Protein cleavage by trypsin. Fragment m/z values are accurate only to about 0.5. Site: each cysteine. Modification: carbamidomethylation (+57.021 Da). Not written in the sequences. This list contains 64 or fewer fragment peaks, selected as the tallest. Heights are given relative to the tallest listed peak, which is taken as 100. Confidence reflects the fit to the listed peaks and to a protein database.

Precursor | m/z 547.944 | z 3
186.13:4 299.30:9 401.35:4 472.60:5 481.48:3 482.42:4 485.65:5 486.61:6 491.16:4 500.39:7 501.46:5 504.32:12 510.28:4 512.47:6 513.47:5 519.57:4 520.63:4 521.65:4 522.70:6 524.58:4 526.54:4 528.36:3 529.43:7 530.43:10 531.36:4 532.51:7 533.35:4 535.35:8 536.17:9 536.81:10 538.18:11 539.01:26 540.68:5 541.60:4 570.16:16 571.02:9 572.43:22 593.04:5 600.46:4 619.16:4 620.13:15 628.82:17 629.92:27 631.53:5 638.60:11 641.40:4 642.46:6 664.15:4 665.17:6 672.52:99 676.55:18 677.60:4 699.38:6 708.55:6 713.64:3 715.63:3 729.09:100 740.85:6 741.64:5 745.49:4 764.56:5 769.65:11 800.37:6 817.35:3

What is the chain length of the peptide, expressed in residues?
The peptide has 15 residues.

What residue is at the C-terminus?
K = lysine.

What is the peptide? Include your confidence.
* NALSIVCNGIVGHCK (prob. 99%)

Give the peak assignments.
  729.09 y13 2+
  672.52 y12 2+
  572.43 y10 2+
  628.82 y11 2+
  299.30 b3
  186.13 b2

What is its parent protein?
Phosphatidylinositol 3-kinase regulatory subunit alpha (CGI_10026383, K1QRS6), residues 821 to 835; number of other genes with the same peptide: 2.

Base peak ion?
For m/z 729.09, the assignment is y13 2+: the last 13 residues (LSIVCNGIVGHCK), charge 2+.